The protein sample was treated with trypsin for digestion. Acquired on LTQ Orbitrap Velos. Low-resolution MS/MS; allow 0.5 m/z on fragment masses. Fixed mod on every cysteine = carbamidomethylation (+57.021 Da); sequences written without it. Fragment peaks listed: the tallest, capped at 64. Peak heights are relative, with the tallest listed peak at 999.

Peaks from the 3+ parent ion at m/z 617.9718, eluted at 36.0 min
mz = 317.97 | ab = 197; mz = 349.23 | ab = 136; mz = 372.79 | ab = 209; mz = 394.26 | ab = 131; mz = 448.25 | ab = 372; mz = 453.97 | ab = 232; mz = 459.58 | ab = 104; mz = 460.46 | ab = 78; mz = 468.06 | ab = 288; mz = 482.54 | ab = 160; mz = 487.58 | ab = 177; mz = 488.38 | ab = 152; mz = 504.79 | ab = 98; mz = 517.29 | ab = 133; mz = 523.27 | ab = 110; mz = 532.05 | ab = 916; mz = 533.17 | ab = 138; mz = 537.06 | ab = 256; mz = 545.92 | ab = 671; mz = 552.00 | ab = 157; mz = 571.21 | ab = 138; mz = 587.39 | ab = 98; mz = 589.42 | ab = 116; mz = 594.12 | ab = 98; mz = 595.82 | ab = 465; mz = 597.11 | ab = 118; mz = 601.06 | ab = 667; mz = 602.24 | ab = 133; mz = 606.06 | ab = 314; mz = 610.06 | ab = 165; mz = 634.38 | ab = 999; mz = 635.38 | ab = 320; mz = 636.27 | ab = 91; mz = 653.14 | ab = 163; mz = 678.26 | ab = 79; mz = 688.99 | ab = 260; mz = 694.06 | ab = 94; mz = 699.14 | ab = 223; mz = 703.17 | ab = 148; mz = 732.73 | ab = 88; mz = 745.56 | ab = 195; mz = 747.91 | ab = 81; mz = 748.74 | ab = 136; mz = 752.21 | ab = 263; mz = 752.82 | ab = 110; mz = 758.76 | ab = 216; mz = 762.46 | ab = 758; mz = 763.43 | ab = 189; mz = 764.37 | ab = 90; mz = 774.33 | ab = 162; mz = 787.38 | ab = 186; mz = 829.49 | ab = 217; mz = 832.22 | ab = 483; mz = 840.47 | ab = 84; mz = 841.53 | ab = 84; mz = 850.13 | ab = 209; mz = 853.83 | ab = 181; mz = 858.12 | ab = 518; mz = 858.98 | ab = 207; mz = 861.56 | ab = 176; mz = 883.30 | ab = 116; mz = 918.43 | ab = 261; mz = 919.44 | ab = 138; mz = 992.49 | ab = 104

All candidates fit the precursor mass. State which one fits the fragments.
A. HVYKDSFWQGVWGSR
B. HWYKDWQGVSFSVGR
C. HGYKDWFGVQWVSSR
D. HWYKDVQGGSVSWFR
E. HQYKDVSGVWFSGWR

The answer is C, HGYKDWFGVQWVSSR. For the b and y ions, the match counts are 5 for A, 3 for B, 20 for C, 5 for D and 3 for E.

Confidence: very high
Annotation:
y3 349.23
y4 448.25
y5 634.38
y6 762.46
y7 861.56
y8 918.43
y12^2 747.91
y13^2 829.49
y14^2 858.12
b6 787.38
b6^2 394.26
b9^2 545.92
b10^2 610.06
b11^2 703.17
b5 or b10-H2O^2 601.06
y5 isotope 635.38
y6 isotope 763.43
y8 isotope 919.44